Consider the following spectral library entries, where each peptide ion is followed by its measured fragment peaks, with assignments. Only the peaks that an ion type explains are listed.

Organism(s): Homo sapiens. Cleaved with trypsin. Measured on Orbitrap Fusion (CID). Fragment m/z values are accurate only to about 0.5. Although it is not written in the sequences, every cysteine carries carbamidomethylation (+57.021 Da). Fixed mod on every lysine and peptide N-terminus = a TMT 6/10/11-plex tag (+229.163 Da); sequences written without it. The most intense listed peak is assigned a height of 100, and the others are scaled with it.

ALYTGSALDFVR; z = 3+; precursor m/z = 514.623
411.71/3.9 b6++
421.18/7.8 y3
438.26/26.1 b7-H2O++
447.19/13.9 b7++
503.79/42.4 b8++
508.64/100.0 parent-H2O+++
536.26/27.1 y4
537.25/4.3 y4 13C
577.28/4.2 b3
634.79/6.2 b10++
649.35/24.4 y5
678.36/2.6 b4
684.41/10.5 b11++
735.30/3.6 b5
807.40/2.5 y7
864.35/3.2 y8
893.44/4.7 b7
Chance of being right: 0.99